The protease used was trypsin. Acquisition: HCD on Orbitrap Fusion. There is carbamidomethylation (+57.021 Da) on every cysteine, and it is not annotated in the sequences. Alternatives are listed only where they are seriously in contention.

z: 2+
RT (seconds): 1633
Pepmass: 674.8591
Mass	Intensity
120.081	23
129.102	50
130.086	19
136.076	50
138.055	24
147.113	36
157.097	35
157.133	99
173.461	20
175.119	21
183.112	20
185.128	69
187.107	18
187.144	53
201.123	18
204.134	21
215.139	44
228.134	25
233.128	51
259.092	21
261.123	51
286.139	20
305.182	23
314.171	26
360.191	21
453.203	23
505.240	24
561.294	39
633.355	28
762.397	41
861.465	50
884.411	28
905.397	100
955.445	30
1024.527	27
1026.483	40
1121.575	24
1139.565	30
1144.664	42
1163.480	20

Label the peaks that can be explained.
m/z 147.113: y(1)
m/z 204.134: y(2)
m/z 305.182: y(3)
m/z 633.355: y(7)
m/z 762.397: y(8)
m/z 861.465: y(9)
m/z 1024.527: y(10)
m/z 1121.575: y(11)
m/z 561.294: y(11)^2
m/z 157.097: b(2)
m/z 228.134: b(3)
m/z 130.086: y(1)-NH3
m/z 187.107: y(2)-NH3
m/z 129.102: a(2)
m/z 286.139: int VEG
m/z 360.191: int PYV
m/z 136.076: imm(Y)

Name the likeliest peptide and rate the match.
VGAPYVEGATVTGK
Probability: 0.99

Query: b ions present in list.
b2 and b3.

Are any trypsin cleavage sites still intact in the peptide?
None were missed.

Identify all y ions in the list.
y1, y2, y3, y7, y8, y9, y10 and y11.